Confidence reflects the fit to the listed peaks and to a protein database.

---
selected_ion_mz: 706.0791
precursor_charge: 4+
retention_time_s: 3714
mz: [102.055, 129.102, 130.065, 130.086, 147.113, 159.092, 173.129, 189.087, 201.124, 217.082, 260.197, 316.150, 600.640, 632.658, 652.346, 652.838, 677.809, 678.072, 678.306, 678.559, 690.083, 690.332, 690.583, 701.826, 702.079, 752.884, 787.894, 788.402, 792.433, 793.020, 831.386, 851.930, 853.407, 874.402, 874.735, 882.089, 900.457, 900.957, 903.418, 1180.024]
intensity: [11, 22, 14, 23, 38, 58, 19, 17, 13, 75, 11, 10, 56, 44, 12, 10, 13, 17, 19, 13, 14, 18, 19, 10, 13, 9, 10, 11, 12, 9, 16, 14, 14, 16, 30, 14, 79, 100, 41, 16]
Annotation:
mz,ion
147.113,y1
260.197,y2
831.386,y19(3+)
874.402,y20(3+)
903.418,y21(3+)
677.809,y21(4+)
201.124,b2
129.102,y1-H2O
130.086,y1-NH3
173.129,a2
690.083,p-CH4SO(4+)
701.826,p-NH3(4+)
102.055,imm. E
159.092,imm. W
690.332,p-CH4SO(4+) M+1
690.583,p-CH4SO(4+) M+2
702.079,p-NH3(4+) M+1
874.735,y20(3+) M+1
Ranking:
  LSESHRLHQFFRDM[Oxidation]DDEESWIK (tentative)

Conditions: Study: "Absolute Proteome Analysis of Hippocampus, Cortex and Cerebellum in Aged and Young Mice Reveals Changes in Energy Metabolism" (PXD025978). The sample comes from Mus musculus. Conditions of this sample: strain: C57BL/10J; extract: SDS lysate, MED FASP LysC and trypsin digest. For digestion, trypsin was used. Instrument: Q Exactive HF (fragmentation by HCD).